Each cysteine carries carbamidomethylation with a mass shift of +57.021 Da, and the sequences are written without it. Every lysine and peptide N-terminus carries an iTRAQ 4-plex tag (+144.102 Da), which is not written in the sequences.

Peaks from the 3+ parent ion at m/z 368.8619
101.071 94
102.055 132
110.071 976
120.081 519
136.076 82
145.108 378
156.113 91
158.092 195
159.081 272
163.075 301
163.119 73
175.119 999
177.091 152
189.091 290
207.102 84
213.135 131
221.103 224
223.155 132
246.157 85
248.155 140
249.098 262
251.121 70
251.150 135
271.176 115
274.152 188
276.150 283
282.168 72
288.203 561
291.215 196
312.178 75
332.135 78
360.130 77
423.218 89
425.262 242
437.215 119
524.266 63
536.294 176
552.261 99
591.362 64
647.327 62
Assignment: MFEQHLR
How sure: very high, 99%
Molecular formula: C46[13C]3H77N14[15N]O12S
Share of listed intensity explained: 65%
Backbone bonds with an ion: 6 of 6
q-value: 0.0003
Protein match: Spermatogenesis associated 31 subfamily D, member 1D (Spata31d1d, E9Q5W2)
Order not shown by the fragments: none
Assignments:
mz,ion
101.071,Q immonium
102.055,E immonium
110.071,H immonium
120.081,F immonium
145.108,whole tag
158.092,y1-NH3
175.119,y1
213.135,y3²⁺
223.155,int HL-CO
248.155,a1
251.150,int HL
271.176,y2-NH3
276.150,b1
288.203,y2
423.218,b2
425.262,y3
524.266,a3
536.294,y4-NH3
552.261,b3

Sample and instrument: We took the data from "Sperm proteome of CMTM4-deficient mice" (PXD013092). This one is from Mus musculus. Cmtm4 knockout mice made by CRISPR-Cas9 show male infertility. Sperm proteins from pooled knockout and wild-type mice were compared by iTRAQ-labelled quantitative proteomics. Sample details: material: sperm; itraq mix: Cmtm4 knockout and wild type. Enzyme: trypsin. The peptides were measured on Q Exactive.